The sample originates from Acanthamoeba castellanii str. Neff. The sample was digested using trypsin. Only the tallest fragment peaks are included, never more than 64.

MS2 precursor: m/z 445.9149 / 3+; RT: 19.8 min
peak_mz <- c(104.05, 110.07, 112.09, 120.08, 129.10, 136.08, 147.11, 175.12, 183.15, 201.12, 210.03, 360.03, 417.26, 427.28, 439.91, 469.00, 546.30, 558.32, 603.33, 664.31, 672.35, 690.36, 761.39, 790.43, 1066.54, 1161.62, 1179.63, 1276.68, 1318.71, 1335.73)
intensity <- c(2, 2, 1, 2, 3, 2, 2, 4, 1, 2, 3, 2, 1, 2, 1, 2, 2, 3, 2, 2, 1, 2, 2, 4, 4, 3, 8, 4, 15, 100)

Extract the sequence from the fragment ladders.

Converting the precursor at m/z 445.9149 (3+) to neutral mass gives 1334.723 Da.

y series, reading in from the C-terminus, initial value water plus a proton (19.018):
y1 175.12: +156.10 = R
y ion 790.43: +615.31 = an unassigned stretch
y ion 1066.54: +276.11 = perhaps E + F (order unknown)
y ion 1179.63: +113.09 = L/I
Delta mass, final y ion to intact peptide (MH+): 156.10 = R

For the b series, read from the N-terminus and start from a proton (1.007):
b ion 417.26: +416.25 = an unassigned stretch
b ion 546.30: +129.04 = E
b ion 603.33: +57.03 = G
b ion 690.36: +87.03 = S
b ion 761.39: +71.03 = A
b ion 1161.62: +400.23 = an unassigned stretch
From the last b ion to the whole peptide (MH+ - H2O): 156.10 = R

Given the precursor mass, the b ion at 417.26 and the y ion at 1066.54 break bonds that are 147.06 apart: F

Together the steps give RLFEGSA[gap 400.23]R, with each open stretch written as its mass. L = Leu or Ile.

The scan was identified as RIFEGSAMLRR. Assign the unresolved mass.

400.23: MLR, 400.226 by calculation
Calculated mass 1334.724 Da; observed 1334.723 Da.

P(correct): 0.99
Fragment matches: y1 at 175.12, y7 at 790.43, y9 at 1066.54, y10 at 1179.63, b3 at 417.26, b4 at 546.30, b5 at 603.33, b6 at 690.36, b7 at 761.39, b10 at 1161.62, y3-NH3 at 427.28, y4-NH3 at 558.32, b6-H2O at 672.35, precursor-H2O+++ at 439.91, precursor at 1335.73, Imm-M at 104.05, Imm-R-NH3 at 112.09, Imm-F at 120.08